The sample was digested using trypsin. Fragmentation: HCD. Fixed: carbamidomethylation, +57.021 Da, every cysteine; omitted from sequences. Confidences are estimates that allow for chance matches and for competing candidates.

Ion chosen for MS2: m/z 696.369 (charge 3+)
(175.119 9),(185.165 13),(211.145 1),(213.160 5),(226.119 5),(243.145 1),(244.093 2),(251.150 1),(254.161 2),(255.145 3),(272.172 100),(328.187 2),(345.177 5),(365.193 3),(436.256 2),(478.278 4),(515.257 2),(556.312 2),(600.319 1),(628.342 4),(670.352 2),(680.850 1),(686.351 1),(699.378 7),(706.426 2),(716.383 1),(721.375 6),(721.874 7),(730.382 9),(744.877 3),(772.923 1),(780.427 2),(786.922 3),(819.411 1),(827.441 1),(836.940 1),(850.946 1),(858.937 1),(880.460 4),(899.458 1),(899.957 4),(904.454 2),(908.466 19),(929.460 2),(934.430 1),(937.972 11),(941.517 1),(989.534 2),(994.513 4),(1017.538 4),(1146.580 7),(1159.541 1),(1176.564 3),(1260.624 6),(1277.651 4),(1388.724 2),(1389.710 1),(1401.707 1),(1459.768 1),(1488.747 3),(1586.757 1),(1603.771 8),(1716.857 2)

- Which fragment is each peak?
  [(175.119, "y1 +R"), (272.172, "y2 +P"), (515.257, "y4 +QD"), (628.342, "y5 +I"), (699.378, "y6 +A"), (941.517, "y8 +NK"), (836.940, "y14 2+"), (880.460, "y15 2+ +S"), (937.972, "y16 2+ +D"), (994.513, "y17 2+ +L"), (213.160, "b2 +VL"), (328.187, "b3 +D"), (904.454, "b8"), (1017.538, "b9 +I"), (1146.580, "b10 +E"), (1260.624, "b11 +N"), (1388.724, "b12 +K"), (1459.768, "b13 +A"), (730.382, "b13 2+"), (786.922, "b14 2+ +I"), (850.946, "b15 2+ +Q"), (908.466, "b16 2+ +D"), (254.161, "y2-H2O"), (255.145, "y2-NH3"), (929.460, "y16-NH3 2+"), (686.351, "b12-NH3 2+"), (721.375, "b13-H2O 2+"), (721.874, "b13-NH3 2+"), (899.458, "b16-H2O 2+"), (899.957, "b16-NH3 2+"), (185.165, "a2"), (243.145, "internal-NK"), (244.093, "internal-EN")]

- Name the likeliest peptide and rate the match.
  1. VLDSGFREIENKAIQDPR - firm

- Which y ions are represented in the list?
  y1, y2, y4, y5, y6, y8, y14, y15, y16 and y17.

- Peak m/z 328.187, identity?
  The annotation at m/z 328.187 is b3, which stands for the first 3 residues (VLD), charge 1+.

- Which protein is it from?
  Polymeric immunoglobulin receptor (PIGR, P01833), residues 586 to 603.

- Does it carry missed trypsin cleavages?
  No cut occurred after R7 and K12, so the count is 2.